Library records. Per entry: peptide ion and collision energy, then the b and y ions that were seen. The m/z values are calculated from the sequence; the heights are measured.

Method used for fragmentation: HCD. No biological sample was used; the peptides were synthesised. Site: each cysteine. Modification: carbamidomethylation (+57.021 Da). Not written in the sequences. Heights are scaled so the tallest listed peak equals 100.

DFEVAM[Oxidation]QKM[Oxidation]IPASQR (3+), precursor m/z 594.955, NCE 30
558.299 ... 100.0 "y5"
760.882 ... 38.2 "y13++"
263.103 ... 32.7 "b2"
646.826 ... 30.9 "y11++"
392.145 ... 27.3 "b3"
696.360 ... 27.3 "y12++"
279.653 ... 14.6 "y5++"
611.308 ... 14.6 "y10++"
671.383 ... 10.9 "y6"
461.247 ... 9.1 "y4"
818.419 ... 9.1 "y7"
175.119 ... 7.3 "y1"
390.210 ... 5.5 "y3"
491.214 ... 5.5 "b4"
946.514 ... 5.5 "y8"
965.440 ... 5.5 "b8"
1112.475 ... 5.5 "b9"
473.761 ... 3.6 "y8++"
556.741 ... 3.6 "b9++"
483.223 ... 1.8 "b8++"
537.790 ... 1.8 "y9++"
837.345 ... 1.8 "b7"

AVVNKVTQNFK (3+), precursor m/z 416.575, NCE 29
736.399 ... 100.0 "y6"
539.306 ... 90.9 "y9++"
637.330 ... 90.9 "y5"
489.772 ... 72.7 "y8++"
147.113 ... 45.5 "y1"
171.113 ... 45.5 "b2"
864.494 ... 45.5 "y7"
432.751 ... 36.4 "y7++"
408.224 ... 18.2 "y3"
588.840 ... 18.2 "y10++"
978.537 ... 18.2 "y8"
294.181 ... 9.1 "y2"
536.283 ... 9.1 "y4"

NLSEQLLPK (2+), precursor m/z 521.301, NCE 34
244.166 ... 100.0 "y2"
814.467 ... 65.0 "y7"
228.134 ... 28.0 "b2"
357.250 ... 22.0 "y3"
727.435 ... 14.0 "y6"
147.113 ... 13.0 "y1"
598.392 ... 8.0 "y5"
470.334 ... 6.0 "y4"
315.166 ... 4.0 "b3"
927.551 ... 3.0 "y8"
685.352 ... 2.0 "b6"

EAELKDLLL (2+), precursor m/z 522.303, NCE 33
132.102 ... 100.0 "y1"
799.420 ... 33.0 "b7"
245.186 ... 23.0 "y2"
201.087 ... 18.0 "b2"
601.392 ... 18.0 "y5"
686.336 ... 18.0 "b6"
330.130 ... 15.0 "b3"
714.476 ... 9.0 "y6"
912.504 ... 7.0 "b8"
843.519 ... 6.0 "y7"
443.214 ... 4.0 "b4"

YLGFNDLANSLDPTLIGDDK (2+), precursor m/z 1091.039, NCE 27
858.457 ... 100.0 "y8"
434.188 ... 75.0 "y4"
1358.680 ... 47.0 "y13"
547.272 ... 40.0 "y5"
1287.643 ... 40.0 "y12"
973.484 ... 35.0 "y9"
1173.600 ... 26.0 "y11"
262.140 ... 16.0 "y2"
1086.568 ... 16.0 "y10"
660.356 ... 15.0 "y6"
334.176 ... 14.0 "b3"
1323.622 ... 14.0 "b12"
277.155 ... 12.0 "b2"
710.314 ... 11.0 "b6"
1471.764 ... 11.0 "y14"
1700.834 ... 11.0 "y16"
1586.791 ... 10.0 "y15"
823.398 ... 9.0 "b7"
894.436 ... 7.0 "b8"
377.167 ... 5.0 "y3"
595.287 ... 5.0 "b5"
1008.479 ... 5.0 "b9"
1095.510 ... 5.0 "b10"
761.404 ... 4.0 "y7"
952.965 ... 4.0 "y18++"
1009.507 ... 4.0 "y19++"
147.113 ... 3.0 "y1"
481.245 ... 3.0 "b4"
1208.595 ... 3.0 "b11"
1634.806 ... 2.0 "b15"
1747.890 ... 2.0 "b16"
1904.924 ... 2.0 "y18"